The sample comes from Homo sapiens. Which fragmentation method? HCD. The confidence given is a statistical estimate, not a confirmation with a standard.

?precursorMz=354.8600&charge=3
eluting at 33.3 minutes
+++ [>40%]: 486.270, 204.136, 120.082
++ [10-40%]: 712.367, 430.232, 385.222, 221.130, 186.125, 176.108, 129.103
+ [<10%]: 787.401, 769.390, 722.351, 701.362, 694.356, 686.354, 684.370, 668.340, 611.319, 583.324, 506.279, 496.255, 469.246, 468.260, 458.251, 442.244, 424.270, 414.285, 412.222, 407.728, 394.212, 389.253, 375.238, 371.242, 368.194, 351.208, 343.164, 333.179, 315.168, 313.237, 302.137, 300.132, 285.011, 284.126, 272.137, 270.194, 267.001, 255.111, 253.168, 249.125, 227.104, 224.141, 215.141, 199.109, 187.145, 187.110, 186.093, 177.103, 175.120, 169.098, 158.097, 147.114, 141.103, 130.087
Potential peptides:
1. FTIRDPEGK (prob. 0.99)
Elemental formula: C47H75N13O15 | Calculated monoisotopic mass: 1061.5506 Da | Intensity explained: 67% | Bonds covered: 7 of 8 | From protein: Protocadherin-20 (PCDH20, Q8N6Y1) | Order not shown by the fragments: R4-D5
Labelled peaks:
- y1 +K, 147.114
- y2 +G, 204.136
- y3 +E, 333.179
- y4 +P, 430.232
- y6 +RD, 701.362
- y7²⁺ +I, 407.728
- y8²⁺ +T, 458.251
- b2 +FT, 249.125
- y1-H2O, 129.103
- y1-NH3, 130.087
- y2-H2O, 186.125
- y2-NH3, 187.110
- y3-H2O, 315.168
- y4-H2O, 412.222
- a2, 221.130
- internal TI-CO, 187.145
- internal PE-CO, 199.109
- internal TI, 215.141
- internal PE, 227.104
- internal IR, 270.194
- internal RD, 272.137
- internal PEG, 284.126
- internal TIR, 371.242
- internal IRD, 385.222
- internal TIRD, 486.270
- F immonium, 120.082